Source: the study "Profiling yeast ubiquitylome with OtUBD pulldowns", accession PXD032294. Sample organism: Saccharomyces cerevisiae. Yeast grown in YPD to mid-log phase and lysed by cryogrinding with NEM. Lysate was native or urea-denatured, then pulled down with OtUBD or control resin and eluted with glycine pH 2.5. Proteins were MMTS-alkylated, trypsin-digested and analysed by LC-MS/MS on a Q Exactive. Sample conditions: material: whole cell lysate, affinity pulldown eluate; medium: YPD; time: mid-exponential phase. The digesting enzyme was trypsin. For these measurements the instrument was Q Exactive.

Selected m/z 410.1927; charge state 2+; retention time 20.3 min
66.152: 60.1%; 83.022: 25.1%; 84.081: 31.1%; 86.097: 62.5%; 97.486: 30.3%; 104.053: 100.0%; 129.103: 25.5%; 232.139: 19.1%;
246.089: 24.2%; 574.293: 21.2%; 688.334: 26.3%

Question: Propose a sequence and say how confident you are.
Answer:
* MNNVEGR | 98%

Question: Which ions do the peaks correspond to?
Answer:
| m/z | ion |
|---|---|
| 104.05 | immonium M |
| 232.14 | y2 |
| 246.09 | b2 |
| 574.29 | y5 |
| 688.33 | y6 |

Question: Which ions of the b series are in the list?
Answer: b2.

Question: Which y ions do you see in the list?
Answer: y2, y5 and y6.

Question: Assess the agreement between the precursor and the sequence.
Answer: Calculated m/z: 410.1925; error: +0.4 ppm.